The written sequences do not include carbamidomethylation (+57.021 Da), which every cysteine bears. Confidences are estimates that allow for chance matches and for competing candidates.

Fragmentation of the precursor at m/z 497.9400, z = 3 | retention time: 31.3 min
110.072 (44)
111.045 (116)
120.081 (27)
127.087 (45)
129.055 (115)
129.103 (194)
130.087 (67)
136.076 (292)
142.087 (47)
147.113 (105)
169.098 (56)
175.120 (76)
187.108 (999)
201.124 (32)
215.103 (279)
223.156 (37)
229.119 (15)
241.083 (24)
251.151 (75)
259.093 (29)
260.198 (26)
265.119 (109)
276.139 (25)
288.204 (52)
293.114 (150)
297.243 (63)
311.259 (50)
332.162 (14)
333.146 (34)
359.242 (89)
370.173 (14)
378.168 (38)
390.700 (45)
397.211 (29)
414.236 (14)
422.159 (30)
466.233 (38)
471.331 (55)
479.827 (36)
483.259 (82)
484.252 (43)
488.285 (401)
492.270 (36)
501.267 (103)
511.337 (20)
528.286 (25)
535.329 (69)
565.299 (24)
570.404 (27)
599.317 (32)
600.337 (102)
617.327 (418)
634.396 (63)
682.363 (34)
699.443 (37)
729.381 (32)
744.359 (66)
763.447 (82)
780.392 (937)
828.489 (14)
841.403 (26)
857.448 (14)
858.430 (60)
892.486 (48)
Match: KGDLSVEEVM[+15.9949]KIK - very strong, 99%
Modifications: oxidation on M10; Formula: C64H114N16O22S; Calculated mass: 1490.8014 Da; Share of listed intensity explained: 21%; Taxon: Homo sapiens; Precursor neutral mass: 1490.798 Da
Explained peaks:
129.103 y1-H2O
147.113 y1
501.267 b5
600.337 b6
763.447 y6
483.259 b5-H2O
535.329 y4
130.087 y1-NH3
634.396 y5
858.430 b8
169.098 b2-NH3
471.331 y4-CH4SO
892.486 y7
699.443 y6-CH4SO
492.270 p-NH3+++
682.363 y12++
729.381 b7
397.211 b4-NH3
570.404 y5-CH4SO
841.403 b8-NH3
260.198 y2
414.236 b4
828.489 y7-CH4SO

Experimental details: The sample is from Homo sapiens. The proteins were cleaved with trypsin. Method used for fragmentation: HCD.